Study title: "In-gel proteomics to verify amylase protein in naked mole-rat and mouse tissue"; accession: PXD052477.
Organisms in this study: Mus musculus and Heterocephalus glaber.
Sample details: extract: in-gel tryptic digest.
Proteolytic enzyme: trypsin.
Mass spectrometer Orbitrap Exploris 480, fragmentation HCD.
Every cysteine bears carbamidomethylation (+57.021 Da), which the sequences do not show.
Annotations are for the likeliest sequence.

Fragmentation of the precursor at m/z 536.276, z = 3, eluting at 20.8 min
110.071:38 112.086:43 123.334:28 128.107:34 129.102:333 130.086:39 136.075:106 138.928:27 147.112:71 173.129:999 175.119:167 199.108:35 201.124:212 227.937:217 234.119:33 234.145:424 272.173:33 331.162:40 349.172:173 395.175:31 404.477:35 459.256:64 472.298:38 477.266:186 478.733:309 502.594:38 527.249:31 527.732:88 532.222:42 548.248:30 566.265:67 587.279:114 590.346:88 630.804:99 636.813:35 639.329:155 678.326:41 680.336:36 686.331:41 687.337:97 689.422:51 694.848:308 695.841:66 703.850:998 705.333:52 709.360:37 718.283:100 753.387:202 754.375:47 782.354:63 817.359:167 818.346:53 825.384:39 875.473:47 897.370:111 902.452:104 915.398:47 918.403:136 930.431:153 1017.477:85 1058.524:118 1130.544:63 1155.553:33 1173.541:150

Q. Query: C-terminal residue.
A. Lysine (K)

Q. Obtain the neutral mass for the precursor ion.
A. The value is 1605.806 Da, the product of (m/z − 1.00728) and 3.

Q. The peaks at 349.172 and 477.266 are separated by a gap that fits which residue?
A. The match is lysine (K): gap 128.094, residue mass 128.095.

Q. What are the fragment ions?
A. 112.086 imm(R-NH3), 129.102 y(1)-H2O, 130.086 y(1)-NH3, 147.112 y(1), 173.129 a(2), 201.124 b(2), 234.145 y(2), 331.162 y(3)-H2O, 349.172 y(3), 395.175 b(7)^2, 459.256 y(4)-H2O, 477.266 y(4), 502.594 y(13)^3, 532.222 int(EMRD), 590.346 y(5), 639.329 y(11)^2, 678.326 b(12)-H2O^2, 687.337 b(12)^2, 689.422 y(6), 694.848 y(12)-H2O^2, 703.850 y(12)^2, 753.387 y(13)^2, 875.473 y(8), 918.403 b(8), 1017.477 b(9), 1130.544 b(10)

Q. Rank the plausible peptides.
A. {"TVEMRDGEVIKDSK": "99%"}